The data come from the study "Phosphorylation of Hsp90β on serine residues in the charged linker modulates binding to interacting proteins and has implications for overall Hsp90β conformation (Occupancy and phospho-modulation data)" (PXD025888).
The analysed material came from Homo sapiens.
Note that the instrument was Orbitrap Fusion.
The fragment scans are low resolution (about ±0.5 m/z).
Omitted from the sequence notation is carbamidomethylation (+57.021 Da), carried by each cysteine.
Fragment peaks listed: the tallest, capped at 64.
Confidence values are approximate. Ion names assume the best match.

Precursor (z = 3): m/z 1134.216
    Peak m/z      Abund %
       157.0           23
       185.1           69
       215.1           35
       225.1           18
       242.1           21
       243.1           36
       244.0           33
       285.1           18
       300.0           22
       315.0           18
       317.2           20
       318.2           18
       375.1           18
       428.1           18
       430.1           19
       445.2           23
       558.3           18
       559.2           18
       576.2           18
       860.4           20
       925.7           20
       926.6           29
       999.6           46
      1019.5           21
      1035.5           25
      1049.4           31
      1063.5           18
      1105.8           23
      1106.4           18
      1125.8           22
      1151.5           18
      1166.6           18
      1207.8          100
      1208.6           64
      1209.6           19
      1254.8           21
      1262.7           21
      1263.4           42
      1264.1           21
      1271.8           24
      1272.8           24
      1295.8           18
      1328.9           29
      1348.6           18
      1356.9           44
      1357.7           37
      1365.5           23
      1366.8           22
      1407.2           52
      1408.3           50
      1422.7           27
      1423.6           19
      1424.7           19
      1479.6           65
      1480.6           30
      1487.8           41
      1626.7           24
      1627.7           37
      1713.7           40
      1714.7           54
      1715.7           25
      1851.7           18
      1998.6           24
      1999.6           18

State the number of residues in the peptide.
Its length is 32 residues.

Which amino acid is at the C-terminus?
The residue is arginine (R).

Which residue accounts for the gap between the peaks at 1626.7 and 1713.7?
The observed gap, 87.0, agrees with the residue mass of serine (S), 87.0.

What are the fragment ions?
* 445.2 = y3 +MER(+10.01)
* 558.3 = y4 +L
* 1063.5 = y9
* 1422.7 = y14
* 1479.6 = y15 +G
* 1626.7 = y16 +F
* 1713.7 = y17 +S
* 925.7 = y18(2+) +H
* 999.6 = y19(2+) +F
* 1049.4 = y20(2+) +V
* 1105.8 = y21(2+) +L
* 1356.9 = y26(2+)
* 1407.2 = y27(2+) +T
* 300.0 = b3 +LAD
* 428.1 = b4 +Q
* 1125.8 = b22(2+)
* 1348.6 = y13-17
* 157.0 = a2
* 185.1 = y1 or b2
* 430.1 = y7(2+) or b8(2+)
* 1207.8 = y23(2+) or y11
* 1262.7 = b25-18(2+) or y24-18(2+)
* 1271.8 = y24(2+) or b25(2+)
* 1365.5 = y13 or b27(2+)
* 1423.6 = y14 isotope
* 1480.6 = y15 isotope

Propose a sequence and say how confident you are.
1. LADQCTGLQGFLVFHSFGGGTGSGFTSLLMER(+10.01) [99%]